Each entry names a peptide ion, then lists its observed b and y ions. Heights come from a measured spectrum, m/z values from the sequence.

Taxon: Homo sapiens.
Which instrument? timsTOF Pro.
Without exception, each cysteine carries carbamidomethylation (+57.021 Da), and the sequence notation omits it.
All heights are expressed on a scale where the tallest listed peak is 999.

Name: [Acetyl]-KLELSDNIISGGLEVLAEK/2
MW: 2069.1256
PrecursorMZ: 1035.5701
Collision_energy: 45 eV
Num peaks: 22
276.155 712 y2+
284.197 755 b2+
347.193 744 y3+
413.239 521 b3+
460.277 914 y4+
526.324 999 b4+
559.345 606 y5+
613.356 670 b5+
688.388 478 y6+
728.383 255 b6+
801.472 287 y7+
842.425 542 b7+
915.515 414 y9+
955.509 468 b8+
1002.547 468 y10+
1068.594 298 b9+
1115.631 106 y11+
1212.647 478 b11+
1269.668 255 b12+
1342.758 213 y13+
1457.785 223 y14+
1544.817 117 y15+

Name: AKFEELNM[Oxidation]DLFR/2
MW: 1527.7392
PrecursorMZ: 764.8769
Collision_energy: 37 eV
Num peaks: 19
200.139 228 b2+
322.187 228 y2+
347.208 612 b3+
435.271 478 y3+
476.250 529 b4+
550.298 487 y4+
605.293 502 b5+
697.334 401 y5+
718.377 289 b6+
811.377 999 y6+
832.420 287 b7+
924.461 600 y7+
979.455 51 b8+
1053.503 203 y8+
1094.482 125 b9+
1182.546 225 y9+
1207.566 103 b10+
1329.614 326 y10+
1354.635 54 b11+

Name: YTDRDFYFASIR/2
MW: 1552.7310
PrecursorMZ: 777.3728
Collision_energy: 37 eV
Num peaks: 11
288.203 149 y2+
446.272 999 y4+
536.246 486 b4+
593.341 648 y5+
651.273 405 b5+
756.404 675 y6+
798.342 149 b6+
903.472 837 y7+
961.405 607 b7+
1018.499 513 y8+
1108.473 351 b8+

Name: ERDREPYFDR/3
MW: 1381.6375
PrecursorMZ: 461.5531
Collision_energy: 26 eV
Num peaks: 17
279.143 364 b4++
286.151 119 b2+
290.146 228 y2+
343.664 377 b5++
349.169 291 y5++
401.178 169 b3+
437.214 780 y3+
473.723 503 b7++
491.741 238 y7++
547.257 407 b8++
549.254 526 y8++
557.279 235 b4+
600.278 999 y4+
604.770 665 b9++
686.322 304 b5+
697.330 645 y5+
826.373 139 y6+

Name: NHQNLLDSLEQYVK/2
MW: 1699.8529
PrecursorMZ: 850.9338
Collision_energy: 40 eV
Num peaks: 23
246.181 228 y2+
252.109 948 b2+
380.168 529 b3+
409.245 918 y3+
494.211 999 b4+
537.303 602 y4+
607.295 485 b5+
666.346 88 y5+
720.379 184 b6+
779.430 323 y6+
835.406 455 b7+
866.462 272 y7+
922.438 397 b8+
981.489 404 y8+
1035.522 330 b9+
1094.573 419 y9+
1164.564 441 b10+
1207.657 279 y10+
1292.623 294 b11+
1321.700 184 y11+
1449.758 154 y12+
1455.686 81 b12+
1554.755 375 b13+

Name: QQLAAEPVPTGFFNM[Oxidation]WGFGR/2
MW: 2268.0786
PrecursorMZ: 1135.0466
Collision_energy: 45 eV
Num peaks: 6
379.209 999 y3+
512.283 932 b5+
641.325 782 b6+
837.446 166 b8+
1432.647 400 y12+
1628.768 383 y14+

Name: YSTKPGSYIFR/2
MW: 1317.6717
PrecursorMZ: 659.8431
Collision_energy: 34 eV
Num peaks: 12
251.103 298 b2+
322.187 252 y2+
352.150 343 b3+
480.245 106 b4+
577.298 131 b5+
598.335 379 y4+
721.352 151 b7+
742.388 61 y6+
839.441 999 y7+
967.536 66 y8+
1068.584 232 y9+
1155.616 141 y10+

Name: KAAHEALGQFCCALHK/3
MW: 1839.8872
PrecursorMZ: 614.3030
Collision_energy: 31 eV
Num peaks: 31
284.172 994 y2+
304.661 884 b6++
361.203 390 b7++
389.714 209 b8++
394.681 456 y6++
397.256 384 y3+
408.235 719 b4+
453.743 796 b9++
468.293 302 y4+
527.277 362 b10++
537.278 384 b5+
560.755 565 y9++
607.293 428 b11++
608.315 999 b6+
617.297 423 y10++
628.324 560 y5+
652.816 291 y11++
721.399 302 b7+
722.827 230 b13++
778.421 291 b8+
785.866 362 y13++
788.354 505 y6+
821.385 159 y14++
856.903 357 y15++
906.479 340 b9+
935.423 582 y7+
1053.548 148 b10+
1120.503 137 y9+
1213.578 236 b11+
1233.587 241 y10+
1444.646 143 b13+

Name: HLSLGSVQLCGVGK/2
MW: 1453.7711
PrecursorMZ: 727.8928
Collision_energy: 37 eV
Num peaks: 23
204.134 281 y2+
251.150 999 b2+
303.203 266 y3+
338.182 532 b3+
360.224 457 y4+
451.266 341 b4+
508.288 296 b5+
520.255 507 y5+
595.320 351 b6+
633.339 246 y6+
694.388 115 b7+
761.397 241 y7+
822.447 371 b8+
860.466 361 y8+
935.531 336 b9+
947.498 206 y9+
1004.519 306 y10+
1095.562 125 b10+
1117.603 281 y11+
1152.583 381 b11+
1204.635 402 y12+
1251.651 296 b12+
1317.719 50 y13+

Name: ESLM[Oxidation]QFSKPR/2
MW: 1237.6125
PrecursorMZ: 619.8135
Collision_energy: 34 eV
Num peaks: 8
330.166 384 b3+
400.267 567 y3+
487.299 211 y4+
605.260 365 b5+
634.367 999 y5+
762.426 634 y6+
839.360 106 b7+
967.455 336 b8+

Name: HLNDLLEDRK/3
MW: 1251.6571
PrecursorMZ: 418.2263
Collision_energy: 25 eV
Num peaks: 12
251.150 371 b2+
303.214 149 y2+
330.687 187 y5++
365.193 287 b3+
418.241 272 y3+
480.220 999 b4+
547.283 677 y4+
593.304 257 b5+
660.367 360 y5+
773.452 51 y6+
888.479 39 y7+
1002.521 39 y8+

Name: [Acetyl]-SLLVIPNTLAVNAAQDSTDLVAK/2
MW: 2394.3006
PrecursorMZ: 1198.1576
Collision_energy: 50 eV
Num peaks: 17
243.134 359 b2+
317.218 250 y3+
356.218 493 b3+
430.302 147 y4+
455.286 999 b4+
568.370 403 b5+
733.409 156 y7+
848.436 75 y8+
880.514 159 b8+
976.495 78 y9+
993.598 153 b9+
1047.532 128 y10+
1064.635 66 b10+
1118.569 112 y11+
1232.612 125 y12+
1331.680 150 y13+
1402.717 31 y14+

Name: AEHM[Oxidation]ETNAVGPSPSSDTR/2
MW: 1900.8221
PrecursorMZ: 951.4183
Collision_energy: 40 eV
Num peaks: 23
276.167 999 y2+
338.146 357 b3+
391.194 357 y3+
478.226 201 y4+
485.181 435 b4+
565.258 363 y5+
614.224 285 b5+
662.310 318 y6+
715.272 279 b6+
749.342 279 y7+
829.315 441 b7+
846.395 182 y8+
900.352 661 b8+
903.417 629 y9+
999.420 415 b9+
1002.485 357 y10+
1056.442 422 b10+
1073.522 188 y11+
1187.565 285 y12+
1240.526 227 b12+
1288.613 564 y13+
1417.655 305 y14+
1626.670 65 b16+